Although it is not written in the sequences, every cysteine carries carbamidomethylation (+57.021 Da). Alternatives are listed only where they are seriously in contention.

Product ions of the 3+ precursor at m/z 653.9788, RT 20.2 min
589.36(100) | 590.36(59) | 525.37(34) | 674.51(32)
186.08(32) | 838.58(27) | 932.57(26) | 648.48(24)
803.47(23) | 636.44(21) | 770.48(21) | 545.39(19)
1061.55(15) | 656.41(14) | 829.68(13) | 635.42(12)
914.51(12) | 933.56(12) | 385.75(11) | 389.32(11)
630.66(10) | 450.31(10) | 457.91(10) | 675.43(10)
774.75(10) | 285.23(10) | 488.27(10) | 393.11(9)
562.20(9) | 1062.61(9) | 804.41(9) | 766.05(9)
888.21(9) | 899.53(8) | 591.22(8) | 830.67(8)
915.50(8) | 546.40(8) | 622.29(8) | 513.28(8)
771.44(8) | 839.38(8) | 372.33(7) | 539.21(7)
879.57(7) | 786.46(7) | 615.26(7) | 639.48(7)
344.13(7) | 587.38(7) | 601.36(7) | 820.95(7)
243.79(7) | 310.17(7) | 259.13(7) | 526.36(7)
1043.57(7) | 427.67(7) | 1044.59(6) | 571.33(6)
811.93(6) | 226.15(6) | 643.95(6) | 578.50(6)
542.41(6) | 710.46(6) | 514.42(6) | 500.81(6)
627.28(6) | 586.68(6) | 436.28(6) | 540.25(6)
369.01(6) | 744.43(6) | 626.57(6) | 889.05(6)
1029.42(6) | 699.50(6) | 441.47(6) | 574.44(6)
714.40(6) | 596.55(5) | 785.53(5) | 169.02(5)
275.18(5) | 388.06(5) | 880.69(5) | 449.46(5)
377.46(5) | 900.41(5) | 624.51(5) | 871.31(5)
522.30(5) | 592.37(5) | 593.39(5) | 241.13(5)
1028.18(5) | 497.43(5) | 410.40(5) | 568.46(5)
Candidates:
#1 ANVKENNEEEEEGVNKK, 0.99
Molecular formula: C79H130N24O34
Mass error: -1.8 ppm
Explained intensity: 44%
Bond coverage: 15 of 16
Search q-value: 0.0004
Observed mass: 1958.915 Da
Ions assigned: {"b2": 186.08, "y2": 275.18, "b3": 285.23, "y3-NH3": 372.33, "b7 2+": 385.75, "y3": 389.32, "b8 2+": 450.31, "y8-H2O 2+": 457.91, "y4": 488.27, "b5-NH3": 525.37, "b5-NH3 M+1": 526.36, "b5": 542.41, "y5": 545.39, "y5 M+1": 546.40, "y16 3+": 630.66, "b6": 656.41, "y6": 674.51, "y6 M+1": 675.43, "b7": 770.48, "b7 M+1": 771.44, "y13 2+": 774.75, "y7": 803.47, "y7 M+1": 804.41, "y14-H2O 2+": 829.68, "y14 2+": 838.58, "y15 2+": 888.21, "b8": 899.53, "b8 M+1": 900.41, "y8-H2O": 914.51, "y8-H2O M+1": 915.50, "y8": 932.57, "y8 M+1": 933.56, "y9": 1061.55, "y9 M+1": 1062.61}

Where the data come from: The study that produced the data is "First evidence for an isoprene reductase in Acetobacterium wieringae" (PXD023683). enzyme=trypsin. The measurements used Orbitrap Fusion Lumos as the mass spectrometer and HCD for fragmentation. Low-resolution MS/MS; allow 0.5 m/z on fragment masses.